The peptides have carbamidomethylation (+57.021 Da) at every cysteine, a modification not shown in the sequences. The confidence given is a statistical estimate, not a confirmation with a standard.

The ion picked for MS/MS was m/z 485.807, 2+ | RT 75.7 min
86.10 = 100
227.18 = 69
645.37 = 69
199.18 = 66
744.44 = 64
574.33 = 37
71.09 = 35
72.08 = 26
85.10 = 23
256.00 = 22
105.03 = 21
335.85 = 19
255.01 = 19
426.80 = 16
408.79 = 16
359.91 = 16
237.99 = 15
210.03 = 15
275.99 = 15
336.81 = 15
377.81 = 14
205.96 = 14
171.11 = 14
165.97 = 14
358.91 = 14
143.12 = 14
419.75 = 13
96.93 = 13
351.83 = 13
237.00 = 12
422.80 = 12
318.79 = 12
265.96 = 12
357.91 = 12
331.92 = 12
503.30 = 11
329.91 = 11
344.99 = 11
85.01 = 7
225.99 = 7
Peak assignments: 503.30 y4; 574.33 y5 +A; 645.37 y6 +A; 744.44 y7 +V; 227.18 b2 +LL; 199.18 a2; 143.12 internal-VA-28; 171.11 internal-VA; 72.08 imm(V); 86.10 imm(L/I)
Putative IDs:
1. LLVAASQLR (98%)
Mods: none
Formula: C43H79N13O12
Calculated monoisotopic mass: 969.5971 Da
Explained intensity: 51%
Bonds covered: 4 of 8
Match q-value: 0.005
From protein: ATP-dependent DEAD/H RNA helicase (Tc00.1047053508153.1050, Q4E5Z1)
Species: Trypanosoma cruzi
Observed mass: 969.599 Da

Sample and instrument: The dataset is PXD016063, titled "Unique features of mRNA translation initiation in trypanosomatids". Organisms in this study: Leishmania tarentolae and Trypanosoma cruzi strain CL Brener. The protein sample was treated with trypsin for digestion. The measurements were made on Q Exactive.